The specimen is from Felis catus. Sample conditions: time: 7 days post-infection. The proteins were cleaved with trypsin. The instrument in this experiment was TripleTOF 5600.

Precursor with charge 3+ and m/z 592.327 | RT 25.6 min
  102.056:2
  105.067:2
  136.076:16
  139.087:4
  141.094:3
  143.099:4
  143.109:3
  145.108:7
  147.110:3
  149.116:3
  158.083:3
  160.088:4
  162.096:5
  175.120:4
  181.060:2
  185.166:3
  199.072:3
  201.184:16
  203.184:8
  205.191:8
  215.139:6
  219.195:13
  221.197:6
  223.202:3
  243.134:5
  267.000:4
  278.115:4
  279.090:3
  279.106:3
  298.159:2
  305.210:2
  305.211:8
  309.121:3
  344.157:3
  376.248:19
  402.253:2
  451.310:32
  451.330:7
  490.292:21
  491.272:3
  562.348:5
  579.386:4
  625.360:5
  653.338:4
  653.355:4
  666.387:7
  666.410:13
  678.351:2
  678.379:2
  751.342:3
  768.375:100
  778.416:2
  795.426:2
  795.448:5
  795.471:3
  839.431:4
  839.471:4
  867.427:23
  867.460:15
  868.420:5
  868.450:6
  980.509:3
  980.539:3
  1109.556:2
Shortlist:
1. (+304.21)-ANYDVLESQK(+304.21) 0.99
Formula: C64[13C]14H127N19[15N]2O25 | Monoisotopic mass: 1773.9722 Da | Share of listed intensity explained: 57% | Bonds covered: 9 of 9 | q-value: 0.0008 | Order not fixed by the main ion series: none
Peak identities: 451.310 (y1); 579.386 (y2); 666.410 (y3); 795.448 (y4); 376.248 (b1); 490.292 (b2); 653.355 (b3); 768.375 (b4); 867.460 (b5); 980.539 (b6); 562.348 (y2-NH3); 778.416 (y4-NH3); 751.342 (b4-NH3); 625.360 (a3); 215.139 (int LE-CO); 243.134 (int LE); 278.115 (int NY); 102.056 (immonium E); 136.076 (immonium Y); 305.211 (tag ion)